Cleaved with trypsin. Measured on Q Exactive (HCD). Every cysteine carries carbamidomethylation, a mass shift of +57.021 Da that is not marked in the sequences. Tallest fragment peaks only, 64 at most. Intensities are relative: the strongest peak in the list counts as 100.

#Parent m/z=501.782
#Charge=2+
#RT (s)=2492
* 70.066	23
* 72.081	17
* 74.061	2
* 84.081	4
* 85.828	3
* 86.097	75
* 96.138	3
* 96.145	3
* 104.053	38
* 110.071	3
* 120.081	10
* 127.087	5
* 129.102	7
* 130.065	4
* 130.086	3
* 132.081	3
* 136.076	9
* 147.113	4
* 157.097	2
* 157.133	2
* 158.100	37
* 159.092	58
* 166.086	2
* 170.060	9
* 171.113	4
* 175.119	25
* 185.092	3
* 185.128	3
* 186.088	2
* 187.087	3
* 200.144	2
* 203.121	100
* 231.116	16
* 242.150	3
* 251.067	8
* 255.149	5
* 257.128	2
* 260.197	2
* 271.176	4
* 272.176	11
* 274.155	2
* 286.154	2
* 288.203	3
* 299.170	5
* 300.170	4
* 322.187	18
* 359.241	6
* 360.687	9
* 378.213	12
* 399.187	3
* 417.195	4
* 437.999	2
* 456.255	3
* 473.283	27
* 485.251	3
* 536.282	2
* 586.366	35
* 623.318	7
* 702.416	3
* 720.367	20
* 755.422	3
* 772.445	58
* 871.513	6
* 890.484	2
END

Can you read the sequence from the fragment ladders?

From precursor m/z 501.782 and charge 2+, the neutral mass comes to 1001.549 Da.

y series, C-terminal end first, starting from the mass of water plus a proton (19.018):
y1 175.119: +156.101 = R
y2 288.203: +113.084 = L/I
y3 359.241: +71.038 = A
y4 473.283: +114.042 = N
y5 586.366: +113.083 = L/I
y6 772.445: +186.079 = W
y7 871.513: +99.068 = V
Subtract the last y ion from the whole peptide (MH+): 131.04 = M

b series | from N-terminus | start H+ (1.007):
b2 231.116: +230.109 = a mass that would fit E + T, or M + V
b3 417.195: +186.079 = W

The match is MVWLNAIR (calculated mass 1001.548 Da). The masses do not tell L from I, so that choice is not read from the ladders.

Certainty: very high, 99%
Fragment assignments: y_1 at 175.119, y_2 at 288.203, y_3 at 359.241, y_4 at 473.283, y_5 at 586.366, y_6 at 772.445, y_7 at 871.513, b_2 at 231.116, b_3 at 417.195, y_2-NH3 at 271.176, y_4-NH3 at 456.255, y_6-NH3 at 755.422, y_6-NH3++ at 378.213, b_3-H2O at 399.187, a_2 at 203.121, int AI-CO at 157.133, int AI at 185.128, int NA at 186.088, int WL-CO at 272.176, int VW at 286.154, int LNA at 299.170, int WL at 300.170, int WLNA at 485.251, imm. V at 72.081, imm. L/I at 86.097, imm. M at 104.053, imm. W at 159.092